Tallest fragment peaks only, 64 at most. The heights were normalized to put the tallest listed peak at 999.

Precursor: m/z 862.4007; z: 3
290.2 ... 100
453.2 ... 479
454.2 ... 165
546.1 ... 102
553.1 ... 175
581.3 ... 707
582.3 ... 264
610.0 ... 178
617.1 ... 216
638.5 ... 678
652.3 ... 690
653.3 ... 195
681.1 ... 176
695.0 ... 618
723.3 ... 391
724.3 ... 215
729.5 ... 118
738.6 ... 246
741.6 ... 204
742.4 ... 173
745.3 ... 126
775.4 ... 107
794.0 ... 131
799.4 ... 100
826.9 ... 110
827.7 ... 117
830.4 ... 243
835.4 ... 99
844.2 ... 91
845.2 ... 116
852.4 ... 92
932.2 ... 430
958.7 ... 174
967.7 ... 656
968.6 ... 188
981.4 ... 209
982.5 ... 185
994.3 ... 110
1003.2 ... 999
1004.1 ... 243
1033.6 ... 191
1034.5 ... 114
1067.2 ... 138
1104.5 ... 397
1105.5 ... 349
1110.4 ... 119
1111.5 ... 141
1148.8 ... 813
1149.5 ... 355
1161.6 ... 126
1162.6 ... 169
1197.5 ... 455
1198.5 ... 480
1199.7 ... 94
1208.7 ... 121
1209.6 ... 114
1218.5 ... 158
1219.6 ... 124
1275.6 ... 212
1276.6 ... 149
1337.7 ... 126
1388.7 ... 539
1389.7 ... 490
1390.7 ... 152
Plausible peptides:
1. [Acetyl]-M[Oxidation]VEK[TMT6plex]EEAGGGISEEEAAQYDR [99%]
Monoisotopic mass: 2584.1802 Da; Precursor error: +0.0 ppm; Intensity explained: 73%; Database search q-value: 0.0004; From protein: SUMO-activating enzyme subunit 1 (SAE1, Q9UBE0)
Fragment matches: 290.2 -> y2, 453.2 -> y3, 454.2 -> y3 isotope, 581.3 -> y4, 582.3 -> y4 isotope, 610.0 -> b9²⁺, 638.5 -> b10²⁺, 652.3 -> y5, 653.3 -> y5 isotope, 695.0 -> b11²⁺, 723.3 -> y6, 724.3 -> y6 isotope, 729.5 -> b12-H2O²⁺, 738.6 -> b12²⁺, 741.6 -> y14²⁺, 775.4 -> b4, 799.4 -> y20³⁺, 852.4 -> y7, 932.2 -> b15²⁺, 967.7 -> b16²⁺, 981.4 -> y8, 1003.2 -> b17²⁺, 1033.6 -> b6, 1034.5 -> b6 isotope, 1067.2 -> b18²⁺, 1104.5 -> b7, 1105.5 -> b7 isotope, 1110.4 -> y9, 1149.5 -> y19²⁺, 1161.6 -> b8, 1197.5 -> y10, 1198.5 -> y20²⁺, 1218.5 -> b9, 1219.6 -> b9 isotope, 1275.6 -> b10, 1276.6 -> b10 isotope, 1388.7 -> b11, 1389.7 -> b11 isotope

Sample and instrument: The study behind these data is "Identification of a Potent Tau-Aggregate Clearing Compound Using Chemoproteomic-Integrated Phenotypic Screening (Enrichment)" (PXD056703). Species sampled: Homo sapiens. Protein digestion was performed with trypsin. Tandem mass spectra were obtained on Orbitrap Fusion Lumos by means of CID fragmentation. Low-resolution MS/MS; allow 0.5 m/z on fragment masses.